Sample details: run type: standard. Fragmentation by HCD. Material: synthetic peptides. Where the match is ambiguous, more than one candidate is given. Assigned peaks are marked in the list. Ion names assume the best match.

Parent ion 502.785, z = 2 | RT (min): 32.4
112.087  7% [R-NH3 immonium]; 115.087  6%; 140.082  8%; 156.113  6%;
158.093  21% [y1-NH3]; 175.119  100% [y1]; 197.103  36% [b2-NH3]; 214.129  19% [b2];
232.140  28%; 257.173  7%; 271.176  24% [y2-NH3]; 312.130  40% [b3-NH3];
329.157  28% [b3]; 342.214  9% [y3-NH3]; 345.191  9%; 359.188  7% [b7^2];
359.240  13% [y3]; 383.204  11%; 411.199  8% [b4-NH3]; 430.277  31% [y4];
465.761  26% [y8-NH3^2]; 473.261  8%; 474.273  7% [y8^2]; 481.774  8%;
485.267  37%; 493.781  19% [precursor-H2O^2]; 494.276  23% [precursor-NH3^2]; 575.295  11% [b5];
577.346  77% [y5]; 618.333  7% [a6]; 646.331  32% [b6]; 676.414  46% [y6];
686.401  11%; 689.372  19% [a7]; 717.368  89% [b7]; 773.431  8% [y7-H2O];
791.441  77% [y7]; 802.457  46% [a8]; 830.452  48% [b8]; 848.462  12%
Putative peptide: GRDVFAALR
Est. probability: 0.99
Chemical formula: C44H73N15O12
Calculated mass: 1003.5563 Da
Cleavages seen: 8 of 8
Neutral mass: 1003.555 Da
Order not shown by the fragments: none